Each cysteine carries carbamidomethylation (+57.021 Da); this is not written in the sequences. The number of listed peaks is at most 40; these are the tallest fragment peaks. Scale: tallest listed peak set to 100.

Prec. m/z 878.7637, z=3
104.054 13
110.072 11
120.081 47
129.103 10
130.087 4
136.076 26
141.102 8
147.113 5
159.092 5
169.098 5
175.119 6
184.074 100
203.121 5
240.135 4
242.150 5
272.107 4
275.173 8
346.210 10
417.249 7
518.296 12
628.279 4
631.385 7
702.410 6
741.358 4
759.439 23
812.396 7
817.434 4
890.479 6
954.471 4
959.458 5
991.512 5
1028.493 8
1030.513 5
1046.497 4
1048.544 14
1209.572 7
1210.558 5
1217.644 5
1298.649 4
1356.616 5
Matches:
- APPSTNMLFSYFMVGTMGAITAAGAK: confident, 99%
Modified residues: none
Monoisotopic mass: 2633.2692 Da
Matched intensity: 61%
Residues the ladder does not order: A1-P2, P3-L8, M13-V14, G24-A25
Ions assigned:
104.05: imm(M)
120.08: imm(F)
129.10: y1-H2O
130.09: y1-NH3
136.08: imm(Y)
141.10: a2
147.11: y1
169.10: b2
242.15: internal GAI
275.17: y3
346.21: y4
417.25: y5
518.30: y6
628.28: internal PPSTNM
631.39: y7
702.41: y8
759.44: y9
812.40: b8
890.48: y10
959.46: b9
991.51: y11
1028.49: b10-H2O
1046.50: b10
1048.54: y12
1209.57: b11
1356.62: b12

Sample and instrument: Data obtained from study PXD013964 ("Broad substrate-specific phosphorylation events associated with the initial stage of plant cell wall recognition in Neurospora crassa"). Sample source (organism): Neurospora crassa. Recorded for this sample: strain: FGSC 2489; genotype: wild type; medium: Vogel's salts, pre-grown on 2% sucrose; treatment: D-xylose; dose: 2 mM; time: 2 minute. The protein sample was treated with trypsin for digestion. Instrument | Q Exactive.